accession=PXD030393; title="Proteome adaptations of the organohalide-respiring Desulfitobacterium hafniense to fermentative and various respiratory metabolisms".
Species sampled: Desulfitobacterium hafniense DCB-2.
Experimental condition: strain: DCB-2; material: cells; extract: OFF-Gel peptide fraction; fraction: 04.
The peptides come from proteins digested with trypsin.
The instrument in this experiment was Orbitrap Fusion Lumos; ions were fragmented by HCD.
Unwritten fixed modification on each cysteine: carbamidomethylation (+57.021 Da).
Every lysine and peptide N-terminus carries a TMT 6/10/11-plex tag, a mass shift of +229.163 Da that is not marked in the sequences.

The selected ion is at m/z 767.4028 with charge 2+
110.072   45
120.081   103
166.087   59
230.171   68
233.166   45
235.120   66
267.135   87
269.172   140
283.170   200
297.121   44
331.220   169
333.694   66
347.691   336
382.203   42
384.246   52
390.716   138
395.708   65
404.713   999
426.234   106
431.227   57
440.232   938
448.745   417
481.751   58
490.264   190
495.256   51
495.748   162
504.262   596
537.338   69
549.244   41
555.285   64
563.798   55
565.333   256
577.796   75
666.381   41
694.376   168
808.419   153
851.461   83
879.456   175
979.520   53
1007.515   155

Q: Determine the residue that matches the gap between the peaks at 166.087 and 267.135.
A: The gap comes to 101.048. The residue that fits is threonine (T), residue mass 101.048.

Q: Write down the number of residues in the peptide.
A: Length: 11 residues.

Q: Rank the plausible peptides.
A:
1) TPHENAQFLTF, probability 0.99

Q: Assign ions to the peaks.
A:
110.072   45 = immonium H
120.081   103 = immonium F
166.087   59 = y1
230.171   68 = tag ion
233.166   45 = unknown
235.120   66 = internal PH
267.135   87 = y2
269.172   140 = unknown
283.170   200 = unknown
297.121   44 = unknown
331.220   169 = b1
333.694   66 = unknown
347.691   336 = unknown
382.203   42 = unknown
384.246   52 = unknown
390.716   138 = unknown
395.708   65 = b5-H2O++
404.713   999 = b5++
426.234   106 = unknown
431.227   57 = b6-H2O++
440.232   938 = b6++
448.745   417 = unknown
481.751   58 = unknown
490.264   190 = unknown
495.256   51 = b7-H2O++
495.748   162 = b7-NH3++
504.262   596 = b7++
537.338   69 = a3
549.244   41 = internal PHENA
555.285   64 = unknown
563.798   55 = unknown
565.333   256 = b3
577.796   75 = b8++
666.381   41 = a4
694.376   168 = b4
808.419   153 = b5
851.461   83 = a6
879.456   175 = b6
979.520   53 = a7
1007.515   155 = b7

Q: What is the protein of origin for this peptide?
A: Glutamine synthetase catalytic region (Dhaf_1327, B8G265), residues 339 to 349; it is shared, with other genes numbering 1.

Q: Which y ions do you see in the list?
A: y1 and y2.

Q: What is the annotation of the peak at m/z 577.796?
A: It is b8++ at m/z 577.796: the first 8 residues (TPHENAQF), charge 2+.